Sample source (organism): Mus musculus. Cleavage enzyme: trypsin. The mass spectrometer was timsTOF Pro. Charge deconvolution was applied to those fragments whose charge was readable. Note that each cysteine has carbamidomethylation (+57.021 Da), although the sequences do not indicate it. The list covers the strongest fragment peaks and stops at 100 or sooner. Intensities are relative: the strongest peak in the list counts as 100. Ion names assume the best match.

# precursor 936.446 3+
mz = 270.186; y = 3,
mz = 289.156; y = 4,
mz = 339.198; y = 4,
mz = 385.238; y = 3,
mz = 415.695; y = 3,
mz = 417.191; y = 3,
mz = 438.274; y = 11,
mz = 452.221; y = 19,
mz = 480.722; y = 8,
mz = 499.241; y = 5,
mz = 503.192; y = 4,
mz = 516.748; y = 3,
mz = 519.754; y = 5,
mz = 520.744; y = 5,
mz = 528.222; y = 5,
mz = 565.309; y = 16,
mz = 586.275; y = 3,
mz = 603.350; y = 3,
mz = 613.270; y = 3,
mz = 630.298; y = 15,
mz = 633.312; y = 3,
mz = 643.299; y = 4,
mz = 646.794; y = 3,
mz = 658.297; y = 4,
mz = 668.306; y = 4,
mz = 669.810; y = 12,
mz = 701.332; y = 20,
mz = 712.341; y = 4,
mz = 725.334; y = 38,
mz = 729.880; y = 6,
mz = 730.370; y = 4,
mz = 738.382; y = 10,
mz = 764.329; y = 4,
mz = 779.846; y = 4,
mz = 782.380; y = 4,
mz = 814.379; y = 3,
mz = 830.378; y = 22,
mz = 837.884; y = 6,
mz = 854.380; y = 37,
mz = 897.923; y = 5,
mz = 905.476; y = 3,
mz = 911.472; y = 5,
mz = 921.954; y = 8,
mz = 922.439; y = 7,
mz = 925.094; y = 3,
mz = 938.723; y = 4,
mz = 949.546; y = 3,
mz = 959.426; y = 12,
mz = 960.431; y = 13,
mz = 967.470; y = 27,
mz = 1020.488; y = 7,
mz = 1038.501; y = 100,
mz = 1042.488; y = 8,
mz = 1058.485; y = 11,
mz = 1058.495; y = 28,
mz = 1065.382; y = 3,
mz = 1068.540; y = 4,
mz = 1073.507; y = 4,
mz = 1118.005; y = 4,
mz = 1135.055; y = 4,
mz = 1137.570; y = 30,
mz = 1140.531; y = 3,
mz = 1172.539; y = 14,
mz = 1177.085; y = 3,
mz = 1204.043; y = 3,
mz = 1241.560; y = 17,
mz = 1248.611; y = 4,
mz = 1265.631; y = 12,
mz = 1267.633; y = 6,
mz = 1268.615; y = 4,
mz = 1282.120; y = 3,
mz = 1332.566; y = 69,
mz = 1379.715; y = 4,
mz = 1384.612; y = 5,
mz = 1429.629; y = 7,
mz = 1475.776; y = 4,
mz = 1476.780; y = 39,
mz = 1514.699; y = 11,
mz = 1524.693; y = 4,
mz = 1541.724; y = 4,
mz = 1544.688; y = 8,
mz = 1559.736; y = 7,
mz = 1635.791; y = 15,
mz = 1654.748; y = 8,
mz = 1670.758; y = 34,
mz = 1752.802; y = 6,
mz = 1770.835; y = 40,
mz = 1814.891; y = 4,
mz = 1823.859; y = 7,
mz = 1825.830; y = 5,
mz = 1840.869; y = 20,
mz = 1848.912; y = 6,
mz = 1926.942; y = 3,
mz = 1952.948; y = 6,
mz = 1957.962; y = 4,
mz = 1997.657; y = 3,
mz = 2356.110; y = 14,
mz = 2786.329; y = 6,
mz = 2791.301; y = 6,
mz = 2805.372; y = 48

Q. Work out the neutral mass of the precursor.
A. 2806.316 Da = 3 × (m/z − 1.00728).

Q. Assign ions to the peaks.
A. 1038.50 -> y8 | 1332.57 -> b11 | 725.33 -> y5 | 854.38 -> y6 | 1670.76 -> b14 | 1137.57 -> y9 | 1058.50 -> b9 | 967.47 -> y7 | 830.38 -> b7 | 1840.87 -> b16 | 701.33 -> b6 | 452.22 -> y3 | 565.31 -> y4 | 630.30 -> b5 | 1635.79 -> y13 | 2356.11 -> b20 | 1172.54 -> b10 | 960.43 -> b8 isotope | 959.43 -> b8 | 1265.63 -> y10 | 738.38 -> y12++ | 1020.49 -> y8-H2O | 1429.63 -> b12 | 1823.86 -> b16-NH3 | 1848.91 -> y15 | 729.88 -> y12-NH3++ | 1752.80 -> b15-NH3 | 519.75 -> y8++ | 520.74 -> b9-H2O++ | 1248.61 -> y10-NH3 | 1475.78 -> y12 | 289.16 -> y2 | 1524.69 -> b13-H2O | 503.19 -> int(EVNC) | 633.31 -> y10++ | 415.70 -> b7++ | 613.27 -> b5-NH3

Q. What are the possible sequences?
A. RLECAAEEVNCPLQVALECLYNR [almost certain]

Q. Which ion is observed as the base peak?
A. The m/z 1038.501 peak is y8, meaning the last 8 residues (ALECLYNR), charge 1+.

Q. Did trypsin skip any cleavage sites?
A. 1, located after R1.